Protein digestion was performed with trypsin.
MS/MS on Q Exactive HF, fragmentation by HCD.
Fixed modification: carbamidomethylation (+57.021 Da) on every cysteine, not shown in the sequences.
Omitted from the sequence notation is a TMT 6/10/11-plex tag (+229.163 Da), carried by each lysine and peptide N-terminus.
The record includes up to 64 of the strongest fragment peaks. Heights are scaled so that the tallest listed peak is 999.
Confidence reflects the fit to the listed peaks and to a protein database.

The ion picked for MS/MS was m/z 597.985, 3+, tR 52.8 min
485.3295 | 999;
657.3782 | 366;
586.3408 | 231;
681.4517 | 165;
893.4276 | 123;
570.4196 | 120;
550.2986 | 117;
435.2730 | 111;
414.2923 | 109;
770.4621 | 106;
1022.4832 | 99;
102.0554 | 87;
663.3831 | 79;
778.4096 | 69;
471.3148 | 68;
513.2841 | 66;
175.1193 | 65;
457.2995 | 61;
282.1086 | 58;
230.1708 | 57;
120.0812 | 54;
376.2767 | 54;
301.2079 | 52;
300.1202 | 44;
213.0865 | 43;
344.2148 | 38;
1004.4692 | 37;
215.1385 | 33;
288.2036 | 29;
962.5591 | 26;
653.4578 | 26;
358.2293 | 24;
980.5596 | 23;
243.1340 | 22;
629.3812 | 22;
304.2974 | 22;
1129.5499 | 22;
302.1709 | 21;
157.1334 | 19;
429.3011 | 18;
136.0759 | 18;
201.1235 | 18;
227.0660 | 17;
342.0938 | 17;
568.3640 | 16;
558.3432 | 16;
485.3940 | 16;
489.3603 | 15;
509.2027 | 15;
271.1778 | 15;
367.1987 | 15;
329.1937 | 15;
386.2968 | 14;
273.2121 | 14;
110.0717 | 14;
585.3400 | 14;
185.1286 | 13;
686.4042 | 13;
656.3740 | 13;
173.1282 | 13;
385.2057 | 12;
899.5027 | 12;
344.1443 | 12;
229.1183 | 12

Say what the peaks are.
175.1193 y1, 288.2036 y2, 435.2730 y3, 550.2986 y4, 663.3831 y5, 778.4096 y6, 1022.4832 y8, 344.2148 b1, 457.2995 b2, 586.3408 b3, 657.3782 b4, 770.4621 b5, 899.5027 b6, 1129.5499 b8, 271.1778 y2-NH3, 1004.4692 y8-H2O, 429.3011 a2, 558.3432 a3, 629.3812 a4, 157.1334 int. AL-CO, 185.1286 int. AL, 201.1235 int. DL-CO, 215.1385 int. LE-CO, 229.1183 int. DL, 243.1340 int. LE, 344.1443 int. DDL, 102.0554 immonium E, 120.0812 immonium F, 230.1708 whole tag

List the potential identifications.
NLEALEDDLDFLR
Reliability: very strong

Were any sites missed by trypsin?
None were missed.